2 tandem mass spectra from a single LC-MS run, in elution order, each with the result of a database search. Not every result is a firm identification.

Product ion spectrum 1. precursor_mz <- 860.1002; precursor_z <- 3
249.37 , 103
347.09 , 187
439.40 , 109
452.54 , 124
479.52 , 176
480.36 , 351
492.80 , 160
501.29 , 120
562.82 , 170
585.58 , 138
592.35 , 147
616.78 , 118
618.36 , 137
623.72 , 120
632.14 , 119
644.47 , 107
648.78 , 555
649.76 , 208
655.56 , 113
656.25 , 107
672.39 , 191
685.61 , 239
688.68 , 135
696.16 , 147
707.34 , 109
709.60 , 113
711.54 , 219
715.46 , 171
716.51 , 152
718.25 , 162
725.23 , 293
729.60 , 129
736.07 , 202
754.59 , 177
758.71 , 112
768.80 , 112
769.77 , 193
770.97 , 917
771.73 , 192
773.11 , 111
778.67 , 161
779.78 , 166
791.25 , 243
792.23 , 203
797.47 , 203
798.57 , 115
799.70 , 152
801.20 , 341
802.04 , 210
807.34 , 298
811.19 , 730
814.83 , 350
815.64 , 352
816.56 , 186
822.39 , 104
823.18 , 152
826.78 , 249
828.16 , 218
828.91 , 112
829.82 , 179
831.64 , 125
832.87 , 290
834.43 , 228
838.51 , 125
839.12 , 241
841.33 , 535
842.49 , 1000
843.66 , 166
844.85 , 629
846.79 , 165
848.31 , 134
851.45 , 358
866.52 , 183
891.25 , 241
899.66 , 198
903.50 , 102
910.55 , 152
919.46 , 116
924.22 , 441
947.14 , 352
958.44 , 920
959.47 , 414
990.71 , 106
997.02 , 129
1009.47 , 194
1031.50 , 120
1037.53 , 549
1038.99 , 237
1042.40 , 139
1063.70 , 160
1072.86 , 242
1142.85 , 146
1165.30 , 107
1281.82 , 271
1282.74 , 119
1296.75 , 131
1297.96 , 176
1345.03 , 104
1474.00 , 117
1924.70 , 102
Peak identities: y8 (958.44), y11 (1296.75), y11++ (648.78), y13++ (770.97), y14++ (814.83), y17++ (947.14), b11 (1037.53), b13 (1281.82), y8 13C (959.47), b13 13C (1282.74)
Sequence: KAGSVELPAPSPM(ox)PQLPPDTLEMR isolated at M+1
Confidence: 0.25

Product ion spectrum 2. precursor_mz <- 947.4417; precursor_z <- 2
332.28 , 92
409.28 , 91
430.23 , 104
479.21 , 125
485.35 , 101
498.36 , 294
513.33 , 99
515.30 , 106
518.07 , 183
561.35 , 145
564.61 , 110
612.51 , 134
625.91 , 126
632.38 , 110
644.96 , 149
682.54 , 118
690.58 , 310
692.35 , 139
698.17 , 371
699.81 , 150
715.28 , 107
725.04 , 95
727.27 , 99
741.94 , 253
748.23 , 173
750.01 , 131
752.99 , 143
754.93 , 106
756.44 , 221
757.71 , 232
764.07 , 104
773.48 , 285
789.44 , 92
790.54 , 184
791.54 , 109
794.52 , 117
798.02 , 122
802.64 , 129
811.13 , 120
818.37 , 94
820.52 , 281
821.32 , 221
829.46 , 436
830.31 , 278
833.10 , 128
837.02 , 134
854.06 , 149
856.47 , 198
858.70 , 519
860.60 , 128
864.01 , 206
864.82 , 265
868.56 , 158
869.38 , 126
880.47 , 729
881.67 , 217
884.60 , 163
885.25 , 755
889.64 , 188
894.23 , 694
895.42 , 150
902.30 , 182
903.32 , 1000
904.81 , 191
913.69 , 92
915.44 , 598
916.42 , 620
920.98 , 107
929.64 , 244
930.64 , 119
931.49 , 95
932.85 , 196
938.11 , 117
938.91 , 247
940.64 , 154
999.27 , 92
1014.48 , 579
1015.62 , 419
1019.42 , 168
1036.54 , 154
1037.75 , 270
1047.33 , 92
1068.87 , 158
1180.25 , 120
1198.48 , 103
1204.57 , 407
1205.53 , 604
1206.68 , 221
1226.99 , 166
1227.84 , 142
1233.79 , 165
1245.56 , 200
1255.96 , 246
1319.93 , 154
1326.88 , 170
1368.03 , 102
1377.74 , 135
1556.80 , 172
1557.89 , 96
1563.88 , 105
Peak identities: y8 (880.47), y9 (1036.54), y11 (1204.57), b3 (332.28), b7 (690.58), b9 (858.70), b10 (1014.48), b15 (1556.80), b16++ (829.46), b17++ (903.32), y8 13C (881.67), b10 13C (1015.62), b15 13C (1557.89)
Sequence: FLAADGDPARPDGSWTFA
Confidence: 0.99
Elemental formula: C86H120N22O27
Calculated monoisotopic mass: 1892.8693 Da
Mass error: -0.3 ppm
Backbone bonds with an ion: 7 of 17
Protein: Activator of basal transcription 1 (ABT1, Q9ULW3)
Species: Homo sapiens
Order taken from the database: F1-A3, A4-D7, P8-A9, P11-W15

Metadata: The sample derives from Homo sapiens. The peptides result from digestion with trypsin. The mass spectrometer used was LTQ Orbitrap Velos, with CID as the fragmentation method. Fragment masses are of low resolution, good to about 0.5 m/z.